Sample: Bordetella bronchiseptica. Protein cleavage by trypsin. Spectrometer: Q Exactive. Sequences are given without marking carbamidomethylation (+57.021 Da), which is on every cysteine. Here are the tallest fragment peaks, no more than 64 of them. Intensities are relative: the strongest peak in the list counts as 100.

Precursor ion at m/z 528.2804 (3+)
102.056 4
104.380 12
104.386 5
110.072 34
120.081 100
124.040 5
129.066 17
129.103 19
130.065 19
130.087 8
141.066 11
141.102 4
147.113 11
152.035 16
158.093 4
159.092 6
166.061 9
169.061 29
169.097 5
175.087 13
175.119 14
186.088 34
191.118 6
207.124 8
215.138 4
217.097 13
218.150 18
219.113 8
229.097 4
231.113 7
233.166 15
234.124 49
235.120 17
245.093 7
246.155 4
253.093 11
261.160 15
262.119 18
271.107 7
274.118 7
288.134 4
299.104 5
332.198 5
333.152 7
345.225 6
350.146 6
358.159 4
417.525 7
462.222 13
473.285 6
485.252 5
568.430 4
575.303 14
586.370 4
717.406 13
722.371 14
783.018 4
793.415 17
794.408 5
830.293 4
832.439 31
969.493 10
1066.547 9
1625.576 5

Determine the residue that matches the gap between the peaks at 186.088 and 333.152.
A difference of 147.064 is observed; it matches phenylalanine (F), residue mass 147.068.

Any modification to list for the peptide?
Nope.

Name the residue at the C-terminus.
R, that is, arginine.

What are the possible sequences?
GQFLAPHDMLQVAR 0.90

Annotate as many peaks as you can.
* 120.081 = imm. F
* 110.072 = imm. H
* 186.088 = b2+
* 832.439 = y7+
* 169.061 = b2-NH3+
* 175.119 = y1+
* 717.406 = y6+
* 969.493 = y8+
* 1066.547 = y9+
* 333.152 = b3+
* 350.146 = int. PHD
* 473.285 = y4+
* 345.225 = y3+
* 485.252 = y8++
* 332.198 = int. FLA
* 586.370 = y5+
* 158.093 = a2+
* 246.155 = y2+
Likely co-fragmented peptide: NFAFLEDAK (2+), giving y1+ 147.113, y2+ 218.150, b2+ 262.119, y4+ 462.222, y5+ 575.303, y6+ 722.371, y7+ 793.415